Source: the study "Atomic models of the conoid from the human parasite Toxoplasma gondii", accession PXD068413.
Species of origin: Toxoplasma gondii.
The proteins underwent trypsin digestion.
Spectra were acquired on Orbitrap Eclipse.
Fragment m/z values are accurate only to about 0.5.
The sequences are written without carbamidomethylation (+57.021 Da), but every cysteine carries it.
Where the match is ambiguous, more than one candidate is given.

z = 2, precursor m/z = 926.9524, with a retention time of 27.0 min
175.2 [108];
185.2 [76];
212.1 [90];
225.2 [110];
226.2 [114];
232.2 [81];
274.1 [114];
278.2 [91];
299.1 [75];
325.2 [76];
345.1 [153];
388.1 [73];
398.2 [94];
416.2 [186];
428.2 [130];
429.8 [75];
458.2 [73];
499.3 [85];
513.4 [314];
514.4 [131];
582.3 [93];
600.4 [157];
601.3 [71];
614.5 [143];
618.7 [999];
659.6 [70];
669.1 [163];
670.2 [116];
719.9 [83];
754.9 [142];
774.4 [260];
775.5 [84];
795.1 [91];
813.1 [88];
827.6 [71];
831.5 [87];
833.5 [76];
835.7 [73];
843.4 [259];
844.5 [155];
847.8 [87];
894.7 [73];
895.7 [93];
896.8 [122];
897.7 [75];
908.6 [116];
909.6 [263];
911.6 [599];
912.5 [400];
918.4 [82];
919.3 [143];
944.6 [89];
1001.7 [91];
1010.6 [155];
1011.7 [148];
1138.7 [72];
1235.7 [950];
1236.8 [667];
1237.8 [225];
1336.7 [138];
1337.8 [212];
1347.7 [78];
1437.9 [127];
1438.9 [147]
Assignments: [(175.2, "y1"), (212.1, "b3-H2O"), (232.2, "y2"), (345.1, "b4"), (398.2, "b5-H2O"), (416.2, "b5 or y4"), (499.3, "b6-H2O"), (513.4, "y5"), (514.4, "y5 13C"), (600.4, "b7-H2O"), (614.5, "y6"), (618.7, "y11++"), (669.1, "y12++"), (754.9, "y14++"), (774.4, "y7"), (775.5, "y7 13C"), (843.4, "b9"), (844.5, "b9 13C"), (911.6, "y8"), (912.5, "y8 13C"), (1010.6, "y9"), (1138.7, "y10"), (1235.7, "y11"), (1236.8, "y11 13C"), (1336.7, "y12"), (1437.9, "y13")]
Peptide: ASADATTPQVHCTPIAGR, probability 0.99
Modified residues: only the fixed ones
Elemental formula: C76H125N25O27S
Monoisotopic mass: 1851.8897 Da
Mass error: +0.3 ppm
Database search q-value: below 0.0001
Protein's organism: Toxoplasma gondii
Measured neutral mass: 1851.890 Da
Residues the ladder does not order: A1-D4, P14-A16